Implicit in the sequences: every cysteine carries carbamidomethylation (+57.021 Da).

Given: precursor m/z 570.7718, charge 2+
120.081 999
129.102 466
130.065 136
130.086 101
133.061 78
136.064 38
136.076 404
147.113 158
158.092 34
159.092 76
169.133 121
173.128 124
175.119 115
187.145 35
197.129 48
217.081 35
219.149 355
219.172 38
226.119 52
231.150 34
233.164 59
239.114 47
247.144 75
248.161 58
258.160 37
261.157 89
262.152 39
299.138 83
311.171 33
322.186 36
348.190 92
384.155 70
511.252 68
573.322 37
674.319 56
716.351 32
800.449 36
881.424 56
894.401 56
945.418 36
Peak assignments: 147.113 [y1 +K], 261.157 [y2 +N], 348.190 [y3 +S], 511.252 [y4 +Y], 674.319 [y5 +Y], 894.401 [y7 +GY], 247.144 [b2 +FV], 129.102 [y1-H2O], 130.086 [y1-NH3], 219.149 [a2], 384.155 [int. GYY], 120.081 [imm F], 136.076 [imm Y]
Top candidate: FVGYYYSNK [confident]
Precursor mass error: +0.3 ppm
Share of listed intensity explained: 66%
Protein match: UDP-N-acetyl-D-mannosaminuronic acid transferase (wecG, B4F1W8)
Location: 236-244

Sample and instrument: The study's record names Candida albicans and Proteus mirabilis HI4320. The sample: strain: HI4320; medium: KBM cell culture medium; treatment: none (unconditioned medium); time: 5 h. Proteins were subjected to digestion with trypsin. Measured on Q Exactive HF.